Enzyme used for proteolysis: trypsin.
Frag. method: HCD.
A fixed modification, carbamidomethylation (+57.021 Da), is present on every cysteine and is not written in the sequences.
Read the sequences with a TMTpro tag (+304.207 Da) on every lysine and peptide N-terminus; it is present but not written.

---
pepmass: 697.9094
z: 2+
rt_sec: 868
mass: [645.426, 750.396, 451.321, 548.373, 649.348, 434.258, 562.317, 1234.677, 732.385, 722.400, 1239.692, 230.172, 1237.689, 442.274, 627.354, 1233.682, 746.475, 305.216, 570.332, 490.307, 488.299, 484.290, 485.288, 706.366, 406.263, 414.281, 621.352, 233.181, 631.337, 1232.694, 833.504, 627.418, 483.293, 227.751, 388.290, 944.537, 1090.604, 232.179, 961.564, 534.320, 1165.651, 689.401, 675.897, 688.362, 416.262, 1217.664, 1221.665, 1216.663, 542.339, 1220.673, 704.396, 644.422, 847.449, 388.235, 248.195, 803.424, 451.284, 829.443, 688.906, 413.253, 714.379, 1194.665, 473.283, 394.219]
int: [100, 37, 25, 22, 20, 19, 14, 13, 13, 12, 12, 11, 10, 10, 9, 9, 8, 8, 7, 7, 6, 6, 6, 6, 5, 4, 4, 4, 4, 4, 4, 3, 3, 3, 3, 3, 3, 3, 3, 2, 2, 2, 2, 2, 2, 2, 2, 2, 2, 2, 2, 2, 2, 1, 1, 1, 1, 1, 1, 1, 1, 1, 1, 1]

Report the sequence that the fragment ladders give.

The 2+ precursor at m/z 697.9094 corresponds to a neutral mass of 1393.804 Da.

y-ion series, C-terminus onward, starting at 19.018 (water plus a proton):
y1 451.321: +432.303 = K(+304.21)
y2 548.373: +97.052 = P
y3 645.426: +97.053 = P
y4 746.475: +101.049 = T
y5 833.504: +87.029 = S
y6 961.564: +128.060 = Q
Subtracting the last y ion from MH+: 433.25 = E with the terminal +304.21

b series (read from the N-terminus; start 1.007, a proton):
b1 434.258: +433.251 = E with the terminal +304.21
b2 562.317: +128.059 = Q
b3 649.348: +87.031 = S
b4 750.396: +101.048 = T
b5 847.449: +97.053 = P
Last b ion to MH+ minus water: 529.35 = maybe K(+304.21) + P; order not shown

This spectrum was matched to EQSTPPK, which has a computed mass of 1393.806 Da.

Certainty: 99%
Ions assigned: 451.321: y1, 548.373: y2, 645.426: y3, 746.475: y4, 833.504: y5, 961.564: y6, 434.258: b1, 562.317: b2, 649.348: b3, 750.396: b4, 847.449: b5, 627.418: y3-H2O, 944.537: y6-NH3, 631.337: b3-H2O, 732.385: b4-H2O, 829.443: b5-H2O, 406.263: a1, 534.320: a2, 621.352: a3, 722.400: a4, 688.906: precursor-H2O^2, 689.401: precursor-NH3^2, 305.216: intact tag